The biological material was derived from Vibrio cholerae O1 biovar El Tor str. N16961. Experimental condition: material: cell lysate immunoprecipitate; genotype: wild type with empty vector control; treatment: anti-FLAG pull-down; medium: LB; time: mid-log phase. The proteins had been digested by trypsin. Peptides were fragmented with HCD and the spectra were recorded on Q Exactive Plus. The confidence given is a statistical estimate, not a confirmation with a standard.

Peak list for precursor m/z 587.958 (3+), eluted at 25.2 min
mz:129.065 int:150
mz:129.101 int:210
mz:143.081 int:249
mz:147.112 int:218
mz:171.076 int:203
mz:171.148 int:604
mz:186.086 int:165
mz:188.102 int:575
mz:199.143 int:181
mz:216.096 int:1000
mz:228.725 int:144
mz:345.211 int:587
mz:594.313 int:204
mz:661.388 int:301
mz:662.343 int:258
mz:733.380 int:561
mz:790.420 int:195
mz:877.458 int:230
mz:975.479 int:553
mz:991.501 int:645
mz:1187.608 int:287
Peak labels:
| m/z | ion |
|---|---|
| 147.112 | y1 |
| 345.211 | y3 |
| 661.388 | y6 |
| 790.420 | y7 |
| 877.458 | y8 |
| 991.501 | y9 |
| 1187.608 | y11 |
| 594.313 | y11++ |
| 216.096 | b2 |
| 129.101 | y1-H2O |
| 188.102 | a2 |
| 186.086 | internal NA |
Peptide call: NTNASSPVNSESTKPTK
Chance of being right: 99%
Elemental formula: C71H120N22O30
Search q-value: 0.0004
Protein: Glucans biosynthesis protein G (opgG, Q9KSG8)
Measured neutral mass: 1760.852 Da